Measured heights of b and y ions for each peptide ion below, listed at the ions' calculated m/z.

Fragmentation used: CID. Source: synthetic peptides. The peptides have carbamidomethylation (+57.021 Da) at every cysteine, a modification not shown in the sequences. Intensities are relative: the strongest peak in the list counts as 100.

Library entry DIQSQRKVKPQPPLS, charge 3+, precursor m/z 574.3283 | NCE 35
229.12 11 b2
316.19 9 y3
357.18 4 b3
413.24 42 y4
444.21 4 b4
478.27 7 b8 2+
541.30 7 y5
542.32 16 b9 2+
590.84 4 b10 2+
638.35 29 y6
639.39 9 y11 2+
654.87 100 b11 2+
682.90 16 y12 2+
703.40 33 b12 2+
728.37 4 b6
746.93 60 y13 2+
751.93 16 b13 2+
766.45 4 y7
808.47 82 b14 2+
865.51 2 y8
955.53 2 b8

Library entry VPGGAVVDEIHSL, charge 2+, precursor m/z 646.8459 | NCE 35
197.13 2 b2
219.13 1 y2
254.15 1 b3
311.17 2 b4
356.19 12 y3
357.18 2 y6 2+
382.21 20 b5
469.28 13 y4
481.28 22 b6
537.78 69 b11 2+
548.79 2 y11 2+
580.35 14 b7
581.30 100 b12 2+
597.31 93 y12 2+
598.32 56 y5
695.37 17 b8
713.35 20 y6
812.41 34 y7
824.41 17 b9
911.48 20 y8
937.50 29 b10
982.52 4 y9
1039.54 5 y10
1074.56 4 b11
1096.56 21 y11
1193.62 2 y12

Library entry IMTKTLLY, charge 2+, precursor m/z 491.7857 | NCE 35
182.08 28 y1
245.13 25 b2
295.17 11 y2
346.18 3 b3
401.25 19 b7 2+
435.24 3 y7 2+
474.27 14 b4
637.39 6 y5
688.41 11 b6
738.44 100 y6
801.49 36 b7
869.48 6 y7

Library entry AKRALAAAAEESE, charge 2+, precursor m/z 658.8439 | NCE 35
235.09 8 y2
306.20 2 b6 2+
341.72 10 b7 2+
356.24 14 b3
364.14 8 y3
377.24 4 b8 2+
412.76 14 b9 2+
427.28 22 b4
477.28 14 b10 2+
493.18 8 y4
540.36 33 b5
541.80 100 b11 2+
559.28 8 y11 2+
564.21 14 y5
585.32 90 b12 2+
611.40 41 b6
623.33 31 y12 2+
635.25 20 y6
682.44 49 b7
706.29 8 y7
753.47 71 b8
777.33 8 y8
824.51 35 b9
953.55 41 b10
1082.60 18 b11
1117.55 8 y11

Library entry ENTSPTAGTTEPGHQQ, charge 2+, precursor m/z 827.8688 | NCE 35
345.14 1 b3
412.19 4 y3
432.17 5 b4
469.22 2 y4
566.27 100 y5
612.29 37 y12 2+
630.27 2 b6
655.80 13 y13 2+
695.31 19 y6
701.31 11 b7
706.33 10 y14 2+
754.83 17 b15 2+
758.33 1 b8
763.35 3 y15 2+
796.36 28 y7
859.38 3 b9
897.41 7 y8
954.43 44 y9
960.43 6 b10
1025.46 14 y10
1089.47 29 b11
1126.51 2 y11
1223.57 42 y12
1310.60 5 y13
1380.60 2 b14
1508.66 1 b15

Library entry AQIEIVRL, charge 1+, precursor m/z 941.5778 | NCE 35
313.19 10 b3
387.27 24 y3
442.23 33 b4
500.36 62 y4
555.31 29 b5
629.40 5 y5
654.38 14 b6
742.48 10 y6
810.48 100 b7

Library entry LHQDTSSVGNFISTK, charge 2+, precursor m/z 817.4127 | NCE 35
251.15 38 b2
335.19 25 y3
379.21 25 b3
385.18 2 b7 2+
433.24 5 y8 2+
434.71 2 b8 2+
448.28 10 y4
476.76 5 y9 2+
494.24 16 b4
520.24 2 b10 2+
570.80 6 y11 2+
595.34 27 y5
628.31 3 y12 2+
650.32 3 b12 2+
682.32 13 b6
692.34 27 y13 2+
709.39 14 y6
744.36 10 b14 2+
760.87 84 y14 2+
766.41 100 y7
769.35 22 b7
865.48 22 y8
868.42 44 b8
925.44 11 b9
952.51 30 y9
1039.54 41 y10
1140.59 36 y11
1186.55 19 b11
1255.62 51 y12
1299.63 38 b12
1383.68 95 y13
1386.66 6 b13
1487.71 3 b14

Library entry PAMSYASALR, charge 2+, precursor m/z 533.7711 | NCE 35
169.10 25 b2
175.12 3 y1
288.20 4 y2
300.14 18 b3
359.24 13 y3
387.17 15 b4
446.27 27 y4
449.73 6 y8 2+
517.31 64 y5
550.23 10 b5
621.27 10 b6
680.37 49 y6
708.30 4 b7
767.40 81 y7
779.34 3 b8
892.42 4 b9
898.45 100 y8
969.48 21 y9

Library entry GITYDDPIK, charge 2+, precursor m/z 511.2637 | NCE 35
171.11 16 b2
272.16 14 b3
357.25 9 y3
426.21 52 y7 2+
435.22 3 b4
472.28 6 y4
482.75 2 y8 2+
550.25 5 b5
587.30 12 y5
665.28 5 b6
750.37 33 y6
851.41 100 y7
875.41 7 b8

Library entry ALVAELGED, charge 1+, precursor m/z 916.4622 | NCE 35
433.19 4 y4
484.28 15 b5
562.24 6 y5
597.36 29 b6
633.27 7 y6
654.38 26 b7
732.34 5 y7
783.42 100 b8

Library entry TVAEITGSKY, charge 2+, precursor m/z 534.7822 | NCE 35
182.08 22 y1
201.12 28 b2
272.16 5 b3
310.18 6 y2
397.21 5 y3
401.20 10 b4
434.72 11 y8 2+
444.25 22 b9 2+
454.23 20 y4
514.29 15 b5
555.28 27 y5
615.33 10 b6
668.36 13 y6
672.36 3 b7
759.39 12 b8
797.40 12 y7
868.44 100 y8
887.48 59 b9

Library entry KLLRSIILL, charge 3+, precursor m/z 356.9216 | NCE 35
132.10 8 y1
245.19 1 y2
412.79 8 b7 2+
469.33 100 b8 2+
470.83 5 y8 2+